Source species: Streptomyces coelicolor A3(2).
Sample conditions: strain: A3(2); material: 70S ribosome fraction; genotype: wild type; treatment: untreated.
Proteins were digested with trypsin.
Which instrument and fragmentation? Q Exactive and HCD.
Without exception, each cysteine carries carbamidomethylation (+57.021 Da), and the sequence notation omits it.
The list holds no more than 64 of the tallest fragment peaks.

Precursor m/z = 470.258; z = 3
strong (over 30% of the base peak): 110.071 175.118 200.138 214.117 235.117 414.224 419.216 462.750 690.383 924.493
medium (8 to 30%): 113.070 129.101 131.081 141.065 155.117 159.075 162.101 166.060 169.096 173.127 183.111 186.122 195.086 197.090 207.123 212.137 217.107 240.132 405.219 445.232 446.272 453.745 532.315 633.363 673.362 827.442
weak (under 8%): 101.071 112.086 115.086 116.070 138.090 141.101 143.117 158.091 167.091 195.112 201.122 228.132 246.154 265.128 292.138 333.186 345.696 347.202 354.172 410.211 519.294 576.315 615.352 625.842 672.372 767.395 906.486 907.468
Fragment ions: 175.12 -> y1 +R, 246.15 -> y2 +A, 347.20 -> y3 +T, 532.32 -> y5 +GK, 633.36 -> y6 +T, 690.38 -> y7 +G, 345.70 -> y7²⁺, 827.44 -> y8 +H, 414.22 -> y8²⁺, 924.49 -> y9 +P, 462.75 -> y9²⁺, 519.29 -> y10²⁺ +L, 576.32 -> y11²⁺ +N, 625.84 -> y12²⁺ +V, 159.08 -> b2 +GT, 158.09 -> y1-NH3, 615.35 -> y6-H2O, 672.37 -> y7-H2O, 673.36 -> y7-NH3, 405.22 -> y8-H2O²⁺, 906.49 -> y9-H2O, 907.47 -> y9-NH3, 453.75 -> y9-H2O²⁺, 141.07 -> b2-H2O, 240.13 -> b3-H2O, 354.17 -> b4-H2O, 131.08 -> a2, 167.09 -> int. HG-CO, 173.13 -> int. TV-CO, 183.11 -> int. TV-H2O, 186.12 -> int. GK, 195.09 -> int. HG, 200.14 -> int. NL-CO, 201.12 -> int. TV, 207.12 -> int. PH-CO, 214.12 -> int. VN, 228.13 -> int. NL, 235.12 -> int. PH, 292.14 -> int. PHG, 110.07 -> Imm-H, 112.09 -> Imm-R-NH3
Candidate sequences:
* GTVNLPHGTGKTAR | 99%
Modifications: none
Molecular formula: C59H101N21O19
Monoisotopic mass: 1407.7583 Da
Share of listed intensity explained: 77%
Bond coverage: 11 of 13
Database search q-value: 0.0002
Protein match: Large ribosomal subunit protein uL1 (rplA, P48950)
Location: 61-74
Organism: Streptomyces coelicolor